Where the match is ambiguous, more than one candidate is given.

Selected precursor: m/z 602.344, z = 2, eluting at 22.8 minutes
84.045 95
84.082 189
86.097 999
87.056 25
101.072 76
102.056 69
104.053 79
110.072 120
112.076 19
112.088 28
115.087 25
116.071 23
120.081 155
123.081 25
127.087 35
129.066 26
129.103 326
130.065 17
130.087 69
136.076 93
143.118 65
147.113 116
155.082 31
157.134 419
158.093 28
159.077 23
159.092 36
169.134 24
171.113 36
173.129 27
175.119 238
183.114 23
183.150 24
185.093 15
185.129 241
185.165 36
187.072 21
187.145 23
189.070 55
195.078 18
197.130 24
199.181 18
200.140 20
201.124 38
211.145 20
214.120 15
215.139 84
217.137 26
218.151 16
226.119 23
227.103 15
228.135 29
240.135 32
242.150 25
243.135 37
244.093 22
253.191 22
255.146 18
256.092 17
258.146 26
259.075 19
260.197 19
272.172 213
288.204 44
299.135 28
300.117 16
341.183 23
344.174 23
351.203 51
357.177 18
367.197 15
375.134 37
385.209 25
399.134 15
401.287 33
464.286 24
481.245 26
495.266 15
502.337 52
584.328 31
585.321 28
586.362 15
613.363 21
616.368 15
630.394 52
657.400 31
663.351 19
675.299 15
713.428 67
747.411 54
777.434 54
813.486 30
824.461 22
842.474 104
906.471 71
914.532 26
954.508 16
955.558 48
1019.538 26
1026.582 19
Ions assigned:
86.097 → Imm-L/I
157.134 → a2
185.129 → b2
175.119 → y1
842.474 → y7-CH4SO
84.045 → Imm-E-H2O
104.053 → Imm-M
101.072 → Imm-Q
906.471 → y7
102.056 → Imm-E
713.428 → y6-CH4SO
777.434 → y6
502.337 → y4
630.394 → y5
955.558 → y8-CH4SO
288.204 → y2
401.287 → y3
112.088 → Imm-R-NH3
158.093 → y1-NH3
613.363 → y5-NH3
Top candidate: LAIEM[+15.9949]QTLLR - 0.99
Formula: C52H94N14O16S; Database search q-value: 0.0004; Organism: Nitrospira moscoviensis; Observed mass: 1202.673 Da

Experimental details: Taxonomy: Nitrospira moscoviensis. The protease here was trypsin. Mass spectrometer: Q Exactive.